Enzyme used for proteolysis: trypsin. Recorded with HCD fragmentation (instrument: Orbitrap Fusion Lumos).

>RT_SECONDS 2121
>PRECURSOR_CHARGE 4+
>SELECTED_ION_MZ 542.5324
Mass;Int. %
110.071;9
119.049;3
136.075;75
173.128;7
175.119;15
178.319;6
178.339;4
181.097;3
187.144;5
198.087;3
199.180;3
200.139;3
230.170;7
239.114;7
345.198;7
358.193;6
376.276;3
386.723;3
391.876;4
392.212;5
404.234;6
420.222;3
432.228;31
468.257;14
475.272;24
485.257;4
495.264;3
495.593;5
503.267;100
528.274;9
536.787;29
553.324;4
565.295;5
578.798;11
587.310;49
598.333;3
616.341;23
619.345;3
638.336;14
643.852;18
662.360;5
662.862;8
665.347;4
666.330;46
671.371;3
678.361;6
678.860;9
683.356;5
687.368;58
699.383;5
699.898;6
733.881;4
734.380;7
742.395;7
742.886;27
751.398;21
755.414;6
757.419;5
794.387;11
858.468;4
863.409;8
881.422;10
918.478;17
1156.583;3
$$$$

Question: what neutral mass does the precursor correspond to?
Evaluating 4 × (m/z − 1.00728) gives 2166.100 Da.

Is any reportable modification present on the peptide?
Yes, it has a TMT 6/10/11-plex tag on the N-terminus.

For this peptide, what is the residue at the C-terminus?
Arginine (R).

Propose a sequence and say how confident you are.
{"[TMT6plex]-DSAYQSITHYRPVSASR": "almost certain"}

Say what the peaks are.
m/z 175.12: y1
m/z 420.22: y4
m/z 616.34: y6
m/z 386.72: y7(2+)
m/z 468.26: y8(2+)
m/z 536.79: y9(2+)
m/z 358.19: y9(3+)
m/z 587.31: y10(2+)
m/z 391.88: y10(3+)
m/z 643.85: y11(2+)
m/z 687.37: y12(2+)
m/z 751.40: y13(2+)
m/z 345.20: b1
m/z 432.23: b2
m/z 503.27: b3
m/z 666.33: b4
m/z 794.39: b5
m/z 881.42: b6
m/z 598.33: y6-H2O
m/z 755.41: y7-NH3
m/z 918.48: y8-NH3
m/z 528.27: y9-NH3(2+)
m/z 1156.58: y10-NH3
m/z 578.80: y10-NH3(2+)
m/z 678.36: y12-H2O(2+)
m/z 678.86: y12-NH3(2+)
m/z 742.40: y13-H2O(2+)
m/z 742.89: y13-NH3(2+)
m/z 485.26: b3-H2O
m/z 863.41: b6-H2O
m/z 404.23: a2
m/z 475.27: a3
m/z 638.34: a4
m/z 239.11: internal TH
m/z 110.07: immonium H
m/z 136.08: immonium Y
m/z 230.17: tag ion
m/z 392.21: y10(3+)+i

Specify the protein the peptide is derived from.
Emerin (EMD, P50402), residues 158 to 174.

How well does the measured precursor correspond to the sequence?
We calculate m/z 542.5328, so the error is -0.7 ppm.

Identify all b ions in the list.
b1, b2, b3, b4, b5 and b6.

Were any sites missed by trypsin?
Count: 0.